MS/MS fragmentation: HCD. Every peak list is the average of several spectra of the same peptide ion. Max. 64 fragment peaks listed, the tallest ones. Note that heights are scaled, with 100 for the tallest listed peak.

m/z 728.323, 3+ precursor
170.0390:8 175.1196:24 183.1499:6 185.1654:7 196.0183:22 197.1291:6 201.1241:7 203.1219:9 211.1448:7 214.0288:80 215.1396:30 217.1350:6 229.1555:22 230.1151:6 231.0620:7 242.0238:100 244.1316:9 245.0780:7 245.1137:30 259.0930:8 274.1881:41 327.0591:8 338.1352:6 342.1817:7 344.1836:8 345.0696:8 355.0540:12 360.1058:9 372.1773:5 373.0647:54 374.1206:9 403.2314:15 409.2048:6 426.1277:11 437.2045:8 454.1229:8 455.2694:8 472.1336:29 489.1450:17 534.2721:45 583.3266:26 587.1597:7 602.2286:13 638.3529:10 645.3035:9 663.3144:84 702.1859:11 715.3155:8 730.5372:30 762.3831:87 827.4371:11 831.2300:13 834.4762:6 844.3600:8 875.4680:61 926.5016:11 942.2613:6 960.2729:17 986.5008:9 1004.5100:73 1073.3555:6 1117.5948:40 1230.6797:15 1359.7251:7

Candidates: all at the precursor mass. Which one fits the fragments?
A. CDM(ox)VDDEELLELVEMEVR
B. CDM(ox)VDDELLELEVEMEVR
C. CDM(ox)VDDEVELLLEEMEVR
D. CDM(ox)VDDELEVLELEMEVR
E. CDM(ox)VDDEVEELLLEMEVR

Candidate A.

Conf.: 0.99
Peak labels:
175.1196,y1
274.1881,y2
403.2314,y3
534.2721,y4
663.3144,y5
762.3831,y6
875.4680,y7
1004.5100,y8
1117.5948,y9
1230.6797,y10
1359.7251,y11
645.3035,y5-H2O
986.5008,y8-H2O
360.1058,internal DDE
372.1773,internal EEL
374.1206,internal DEE
489.1450,internal DDEE